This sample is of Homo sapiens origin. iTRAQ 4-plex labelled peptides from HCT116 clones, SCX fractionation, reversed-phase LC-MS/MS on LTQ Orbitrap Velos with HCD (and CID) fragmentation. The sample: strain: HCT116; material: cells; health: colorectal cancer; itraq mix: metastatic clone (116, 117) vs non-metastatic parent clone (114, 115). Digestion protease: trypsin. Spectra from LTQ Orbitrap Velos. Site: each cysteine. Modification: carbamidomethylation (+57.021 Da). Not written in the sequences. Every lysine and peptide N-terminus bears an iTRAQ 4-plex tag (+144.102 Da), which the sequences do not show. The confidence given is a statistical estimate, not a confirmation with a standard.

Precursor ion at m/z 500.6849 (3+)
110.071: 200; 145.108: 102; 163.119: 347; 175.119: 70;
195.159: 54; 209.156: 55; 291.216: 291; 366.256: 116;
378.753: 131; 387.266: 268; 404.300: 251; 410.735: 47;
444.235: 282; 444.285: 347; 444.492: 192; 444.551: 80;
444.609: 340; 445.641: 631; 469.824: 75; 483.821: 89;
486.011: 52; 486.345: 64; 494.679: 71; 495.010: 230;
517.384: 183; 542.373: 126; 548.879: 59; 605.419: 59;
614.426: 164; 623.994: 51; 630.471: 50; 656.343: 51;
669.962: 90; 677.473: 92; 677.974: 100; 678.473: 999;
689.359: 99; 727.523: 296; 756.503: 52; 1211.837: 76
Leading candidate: KVTRPLLLK
Confidence: 0.70
Lower-ranked matches: KSRLPILIK (0.30)
Observed mass: 1499.033 Da
Ions assigned (best match):
  145.108 whole tag
  209.156 b1++
  291.216 y1
  378.753 b4-NH3++
  387.266 b4++
  404.300 y2
  483.821 b6-NH3++
  494.679 p-H2O+++
  495.010 p-NH3+++
  517.384 y3
  542.373 y8++
  548.879 b7++
  605.419 b8++
  630.471 y4
  727.523 y5
  756.503 b4-NH3